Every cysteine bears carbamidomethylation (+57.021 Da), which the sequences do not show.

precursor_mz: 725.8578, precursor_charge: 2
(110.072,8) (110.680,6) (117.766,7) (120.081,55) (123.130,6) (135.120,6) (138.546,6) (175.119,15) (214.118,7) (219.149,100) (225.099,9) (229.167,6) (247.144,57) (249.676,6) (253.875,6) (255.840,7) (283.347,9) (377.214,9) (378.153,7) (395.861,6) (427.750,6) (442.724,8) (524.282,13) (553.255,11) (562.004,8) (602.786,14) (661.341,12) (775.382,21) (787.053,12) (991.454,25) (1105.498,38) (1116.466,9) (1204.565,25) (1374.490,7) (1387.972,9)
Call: FVVNSENHFTTR - near certain
Mods: none
Elemental formula: C64H95N19O20
Calculated monoisotopic mass: 1449.7001 Da
Precursor mass error: +0.7 ppm
Intensity explained: 74%
Cleavages seen: 8 of 11
Organism: Dicentrarchus labrax
Measured neutral mass: 1449.701 Da
Order taken from the database: F1-V2, S5-E6
Peaks accounted for: 110.072: Imm-H | 120.081: Imm-F | 175.119: y1 | 214.118: VN internal | 219.149: a2 | 247.144: b2 | 377.214: y3 | 524.282: y4 | 553.255: y9(2+) | 602.786: y10(2+) | 661.341: y5 | 775.382: y6 | 991.454: y8 | 1105.498: y9 | 1204.565: y10

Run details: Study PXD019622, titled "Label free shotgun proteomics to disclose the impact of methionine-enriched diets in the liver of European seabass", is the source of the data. Species sampled: Dicentrarchus labrax. Cleavage enzyme: trypsin. Run on Q Exactive.